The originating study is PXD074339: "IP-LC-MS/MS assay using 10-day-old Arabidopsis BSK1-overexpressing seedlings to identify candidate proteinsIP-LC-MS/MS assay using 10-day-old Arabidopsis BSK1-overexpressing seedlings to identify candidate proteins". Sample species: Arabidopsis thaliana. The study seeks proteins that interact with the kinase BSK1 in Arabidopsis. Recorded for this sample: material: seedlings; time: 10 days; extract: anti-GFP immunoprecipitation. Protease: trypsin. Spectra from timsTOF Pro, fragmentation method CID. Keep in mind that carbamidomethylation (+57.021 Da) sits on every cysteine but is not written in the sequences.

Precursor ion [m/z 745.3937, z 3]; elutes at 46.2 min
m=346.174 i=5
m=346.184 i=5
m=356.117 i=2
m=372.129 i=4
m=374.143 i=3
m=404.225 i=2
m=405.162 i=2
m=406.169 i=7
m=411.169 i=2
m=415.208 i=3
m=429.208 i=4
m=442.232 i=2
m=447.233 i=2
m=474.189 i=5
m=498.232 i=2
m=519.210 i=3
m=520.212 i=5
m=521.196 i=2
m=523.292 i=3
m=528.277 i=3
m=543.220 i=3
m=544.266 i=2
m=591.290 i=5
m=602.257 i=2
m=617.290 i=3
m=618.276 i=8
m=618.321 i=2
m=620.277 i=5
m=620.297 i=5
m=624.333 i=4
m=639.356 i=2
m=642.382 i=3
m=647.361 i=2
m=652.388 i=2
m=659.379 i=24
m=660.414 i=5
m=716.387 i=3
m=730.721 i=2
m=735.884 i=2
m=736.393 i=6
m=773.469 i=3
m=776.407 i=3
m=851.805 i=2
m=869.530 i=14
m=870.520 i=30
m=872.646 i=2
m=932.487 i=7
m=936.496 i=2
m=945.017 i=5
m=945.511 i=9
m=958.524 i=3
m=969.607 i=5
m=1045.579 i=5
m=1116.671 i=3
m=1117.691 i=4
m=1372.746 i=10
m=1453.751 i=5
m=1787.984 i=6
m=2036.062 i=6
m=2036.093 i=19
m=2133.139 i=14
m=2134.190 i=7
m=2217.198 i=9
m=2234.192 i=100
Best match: TPFTSGLDLEKIGVETDKAGR, 0.90
PTMs: none
Formula: C97H160N26O34
Neutral mass: 2233.159 Da
Order not shown by the fragments: S5-G6, L7-L9, E10-K11, I12-V14, T16-R21
Fragment matches: b3 = 346.174; b4 = 447.233; y10(2+) = 523.292; b6 = 591.290; y6 = 647.361; y7 = 776.407; b9 = 932.487; y18-NH3(2+) = 936.496; y18(2+) = 945.017; y18(2+) M+1 = 945.511; y10 = 1045.579; y17 = 1787.984; y19 = 2036.062; y20 = 2133.139; parent = 2234.192